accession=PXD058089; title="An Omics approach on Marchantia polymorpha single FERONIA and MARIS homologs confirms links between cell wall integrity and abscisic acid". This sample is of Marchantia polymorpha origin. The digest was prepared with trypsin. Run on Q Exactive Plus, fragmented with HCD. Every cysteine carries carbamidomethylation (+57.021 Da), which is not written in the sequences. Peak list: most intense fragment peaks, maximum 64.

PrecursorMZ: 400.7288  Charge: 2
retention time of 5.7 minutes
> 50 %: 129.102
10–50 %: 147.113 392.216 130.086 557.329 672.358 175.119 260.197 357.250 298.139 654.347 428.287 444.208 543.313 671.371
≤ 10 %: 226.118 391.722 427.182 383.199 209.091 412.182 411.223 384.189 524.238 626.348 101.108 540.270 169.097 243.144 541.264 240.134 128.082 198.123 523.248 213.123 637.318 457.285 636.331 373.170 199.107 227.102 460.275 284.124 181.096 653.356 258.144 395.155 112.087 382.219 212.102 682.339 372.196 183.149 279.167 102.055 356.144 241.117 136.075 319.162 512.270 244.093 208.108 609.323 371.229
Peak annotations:
m/z 129.102: y1-H2O
m/z 147.113: y1
m/z 392.216: p-NH3^2
m/z 130.086: y1-NH3
m/z 672.358: y6
m/z 260.197: y2
m/z 357.250: y3
m/z 654.347: b6
m/z 428.287: y4
m/z 444.208: b4
m/z 543.313: y5
m/z 391.722: p-H2O^2
m/z 427.182: b4-NH3
m/z 524.238: b5-NH3
m/z 626.348: a6
m/z 101.108: a1
m/z 169.097: int AP
m/z 541.264: b5
m/z 240.134: b2-H2O
m/z 523.248: b5-H2O
m/z 637.318: b6-NH3
m/z 636.331: b6-H2O
m/z 373.170: b3
m/z 284.124: int DAP
m/z 258.144: b2
m/z 102.055: imm E
m/z 356.144: b3-NH3
m/z 241.117: b2-NH3
m/z 319.162: b6-NH3^2
Best candidate: KEDAPLK (high, 99%)
Monoisotopic mass: 799.4440 Da
Precursor error: -1.1 ppm
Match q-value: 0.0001
Precursor neutral mass: 799.443 Da
Order taken from the database: none